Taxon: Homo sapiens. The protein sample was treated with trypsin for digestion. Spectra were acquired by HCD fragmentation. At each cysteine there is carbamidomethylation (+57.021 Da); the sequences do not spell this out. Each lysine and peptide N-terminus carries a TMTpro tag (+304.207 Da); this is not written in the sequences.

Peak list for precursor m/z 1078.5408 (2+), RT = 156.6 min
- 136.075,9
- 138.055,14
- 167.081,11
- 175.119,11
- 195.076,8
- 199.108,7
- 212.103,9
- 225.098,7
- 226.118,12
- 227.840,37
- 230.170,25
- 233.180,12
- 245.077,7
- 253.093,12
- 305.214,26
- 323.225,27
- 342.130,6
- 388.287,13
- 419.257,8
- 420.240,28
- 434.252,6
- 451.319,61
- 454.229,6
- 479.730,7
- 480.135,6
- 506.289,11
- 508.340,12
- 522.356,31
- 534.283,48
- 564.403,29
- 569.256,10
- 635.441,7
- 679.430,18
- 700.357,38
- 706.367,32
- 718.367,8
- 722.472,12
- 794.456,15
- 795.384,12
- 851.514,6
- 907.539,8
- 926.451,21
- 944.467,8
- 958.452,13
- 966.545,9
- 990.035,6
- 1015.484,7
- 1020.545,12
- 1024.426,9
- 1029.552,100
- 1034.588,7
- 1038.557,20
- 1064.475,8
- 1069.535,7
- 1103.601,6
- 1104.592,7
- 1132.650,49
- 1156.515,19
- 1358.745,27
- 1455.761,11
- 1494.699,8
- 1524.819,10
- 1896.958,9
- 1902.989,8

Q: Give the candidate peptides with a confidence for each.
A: DNPS[Phospho]PEPQLDDIK
P(correct): 99%

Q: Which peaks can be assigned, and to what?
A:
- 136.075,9 none
- 138.055,14 none
- 167.081,11 none
- 175.119,11 none
- 195.076,8 none
- 199.108,7 none
- 212.103,9 internal NP
- 225.098,7 none
- 226.118,12 internal PQ
- 227.840,37 none
- 230.170,25 none
- 233.180,12 none
- 245.077,7 none
- 253.093,12 none
- 305.214,26 cleaved tag
- 323.225,27 none
- 342.130,6 none
- 388.287,13 none
- 419.257,8 none
- 420.240,28 b(1)
- 434.252,6 none
- 451.319,61 y(1)
- 454.229,6 internal PQLD
- 479.730,7 none
- 480.135,6 none
- 506.289,11 a(2)
- 508.340,12 none
- 522.356,31 none
- 534.283,48 b(2)
- 564.403,29 y(2)
- 569.256,10 internal PQLDD
- 635.441,7 none
- 679.430,18 y(3)
- 700.357,38 b(4)-H3PO4
- 706.367,32 none
- 718.367,8 none
- 722.472,12 none
- 794.456,15 y(4)
- 795.384,12 none
- 851.514,6 none
- 907.539,8 y(5)
- 926.451,21 b(6)-H3PO4
- 944.467,8 none
- 958.452,13 none
- 966.545,9 none
- 990.035,6 none
- 1015.484,7 none
- 1020.545,12 none
- 1024.426,9 b(6)
- 1029.552,100 precursor-H3PO4^2
- 1034.588,7 none
- 1038.557,20 none
- 1064.475,8 none
- 1069.535,7 precursor-H2O^2
- 1103.601,6 none
- 1104.592,7 none
- 1132.650,49 y(7)
- 1156.515,19 none
- 1358.745,27 y(9)
- 1455.761,11 none
- 1494.699,8 b(11)-H3PO4
- 1524.819,10 y(11)-H3PO4
- 1896.958,9 none
- 1902.989,8 none

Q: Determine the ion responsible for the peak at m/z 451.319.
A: m/z 451.319 = y(1); the last residue (K), charge 1+.

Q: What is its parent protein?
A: ELL-associated factor 1 (EAF1, Q96JC9), residues 162 to 174.

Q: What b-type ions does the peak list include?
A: b1, b2 and b6.